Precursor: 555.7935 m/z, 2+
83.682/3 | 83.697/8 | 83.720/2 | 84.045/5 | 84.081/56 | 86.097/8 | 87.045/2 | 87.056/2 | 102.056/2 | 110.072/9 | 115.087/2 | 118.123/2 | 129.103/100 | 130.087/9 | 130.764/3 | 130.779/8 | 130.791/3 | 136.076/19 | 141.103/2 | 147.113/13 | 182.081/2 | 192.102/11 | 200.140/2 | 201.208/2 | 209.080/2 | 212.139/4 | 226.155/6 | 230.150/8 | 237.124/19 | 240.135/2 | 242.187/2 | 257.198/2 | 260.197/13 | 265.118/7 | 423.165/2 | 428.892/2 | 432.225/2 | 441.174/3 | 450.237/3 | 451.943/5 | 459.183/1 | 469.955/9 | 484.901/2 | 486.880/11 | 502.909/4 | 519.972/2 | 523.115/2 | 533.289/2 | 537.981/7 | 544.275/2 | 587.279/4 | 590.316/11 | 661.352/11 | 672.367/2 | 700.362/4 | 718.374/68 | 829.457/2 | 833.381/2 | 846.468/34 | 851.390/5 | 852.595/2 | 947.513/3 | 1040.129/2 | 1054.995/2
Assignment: YTKGAGSGELK (99%)
PTMs: none | Elemental formula: C48H79N13O17 | Theoretical neutral mass: 1109.5717 Da | Intensity explained: 75% | Source protein: Filamin-A (FLNA, P21333) | Protein positions: 506-516 | Measured neutral mass: 1109.572 Da | Residues the ladder does not order: S7-E9
Fragment matches: 147.11 y(1), 260.20 y(2), 533.29 y(5), 590.32 y(6), 661.35 y(7), 718.37 y(8), 846.47 y(9), 947.51 y(10), 265.12 b(2), 450.24 b(4), 851.39 b(9), 129.10 y(1)-H2O, 130.09 y(1)-NH3, 242.19 y(2)-H2O, 700.36 y(8)-H2O, 432.23 b(4)-H2O, 833.38 b(9)-H2O, 237.12 a(2), 212.14 internal-TK-H2O, 230.15 internal-TK, 84.05 Imm-E-H2O, 84.08 Imm-K-NH3, 86.10 Imm-L/I, 102.06 Imm-E, 136.08 Imm-Y

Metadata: The sample was prepared from Homo sapiens. The sample: material: leukemic blasts; clinical group: acute myeloid leukemia; extract: MHC class I peptides. Prep note: protease digestion skipped. The mass spectrometer was Q Exactive HF.